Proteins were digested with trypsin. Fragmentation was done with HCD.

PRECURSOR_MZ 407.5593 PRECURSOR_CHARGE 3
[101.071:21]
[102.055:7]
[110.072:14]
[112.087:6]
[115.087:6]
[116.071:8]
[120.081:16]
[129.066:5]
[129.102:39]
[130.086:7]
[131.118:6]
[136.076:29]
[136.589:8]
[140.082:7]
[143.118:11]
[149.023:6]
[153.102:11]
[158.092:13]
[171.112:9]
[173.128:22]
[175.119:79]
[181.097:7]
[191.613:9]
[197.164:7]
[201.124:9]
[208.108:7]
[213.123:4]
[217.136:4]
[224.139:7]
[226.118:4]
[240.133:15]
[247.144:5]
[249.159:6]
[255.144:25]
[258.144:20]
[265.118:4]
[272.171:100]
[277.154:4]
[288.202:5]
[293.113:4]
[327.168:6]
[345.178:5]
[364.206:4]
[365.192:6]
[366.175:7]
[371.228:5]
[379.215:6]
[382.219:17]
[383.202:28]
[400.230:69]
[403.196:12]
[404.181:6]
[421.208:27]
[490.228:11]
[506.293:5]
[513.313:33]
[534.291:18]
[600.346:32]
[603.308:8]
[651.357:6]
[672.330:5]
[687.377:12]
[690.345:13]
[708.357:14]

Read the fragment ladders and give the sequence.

Precursor (3+) at m/z 407.5593: neutral mass 1219.656 Da.

y series, read from the C-terminus, starting from water plus a proton (19.018):
y1 175.119: +156.101 = R
y2 272.171: +97.052 = P
y3 400.230: +128.059 = Q
y4 513.313: +113.083 = L/I
y5 600.346: +87.033 = S
y6 687.377: +87.031 = S
End of the y ladder to MH+: 533.29 = a gap (residues unknown)

Take a proton (1.007) as the start and read the b series from the N-terminus:
b2 258.144: +257.137 = perhaps E + K, or R + T (order unknown)
b3 421.208: +163.064 = Y
b4 534.291: +113.083 = L/I
b6 708.357: +174.066 = maybe S + S

These steps get as far as <gap 257.137>YLSSLQPR, leaving the gaps open. Each L may be isoleucine.

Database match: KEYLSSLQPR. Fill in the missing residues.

257.137 Da is KE, whose residues add up to 257.138.
Peptide mass: 1219.656 Da (calculated).

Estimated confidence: 99%
Peak identities: 175.119 = y1, 272.171 = y2, 136.589 = y2++, 400.230 = y3, 513.313 = y4, 600.346 = y5, 687.377 = y6, 258.144 = b2, 421.208 = b3, 534.291 = b4, 708.357 = b6, 158.092 = y1-NH3, 255.144 = y2-NH3, 382.219 = y3-H2O, 383.202 = y3-NH3, 240.133 = b2-H2O, 403.196 = b3-H2O, 404.181 = b3-NH3, 603.308 = b5-H2O, 690.345 = b6-H2O, 506.293 = a4, 173.128 = internal LS-CO, 201.124 = internal LS, 226.118 = internal QP, 249.159 = internal YL-CO, 265.118 = internal EY-CO, 277.154 = internal YL, 293.113 = internal EY, 101.071 = immonium Q, 102.055 = immonium E, 112.087 = immonium R-NH3, 136.076 = immonium Y